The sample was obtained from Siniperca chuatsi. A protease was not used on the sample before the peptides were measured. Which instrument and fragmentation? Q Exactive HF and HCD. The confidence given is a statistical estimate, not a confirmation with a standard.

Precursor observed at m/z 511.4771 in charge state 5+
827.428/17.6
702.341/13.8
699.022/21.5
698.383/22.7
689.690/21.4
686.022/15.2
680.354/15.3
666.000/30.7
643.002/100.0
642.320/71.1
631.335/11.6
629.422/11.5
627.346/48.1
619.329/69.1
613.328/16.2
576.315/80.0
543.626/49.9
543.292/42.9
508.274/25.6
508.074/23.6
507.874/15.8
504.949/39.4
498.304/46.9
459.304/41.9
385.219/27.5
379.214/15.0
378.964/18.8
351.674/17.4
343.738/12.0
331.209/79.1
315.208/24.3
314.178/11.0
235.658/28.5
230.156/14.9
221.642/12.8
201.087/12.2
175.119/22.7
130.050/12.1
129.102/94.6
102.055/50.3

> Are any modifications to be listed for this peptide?
No, nothing to report.

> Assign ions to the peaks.
- y1+ +R, 175.119
- y3+ +GV, 331.209
- y4+ +K, 459.304
- y4++, 230.156
- y6++ +AV, 315.208
- y14+++, 504.949
- y15+++ +D, 543.292
- y16+++ +V, 576.315
- y17+++ +E, 619.329
- y18+++ +A, 643.002
- y19+++ +E, 686.022
- b3+ +VRE, 385.219
- b4+ +L, 498.304
- b5+ +E, 627.346
- b5++, 314.178
- b6+ +A, 698.383
- b7+ +E, 827.428
- b17+++, 642.320
- b18+++ +A, 666.000
- b19+++ +V, 699.022
- y4-NH3++, 221.642
- precursor-H2O^5, 507.874
- precursor-NH3^5, 508.074
- internal EA, 201.087
- immonium E, 102.055
- precursor-NH3^5 M+1, 508.274
- y15+++ M+1, 543.626

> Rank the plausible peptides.
VRELEAEVDAEQRRGADAVKGVR - very high, 99%

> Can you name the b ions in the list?
b3, b4, b5, b6, b7, b17, b18 and b19.

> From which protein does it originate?
Fast skeletal muscle myosin heavy chain isoform 2 (G0YU49), residues 1822 to 1844; number of other genes with the same peptide: 3.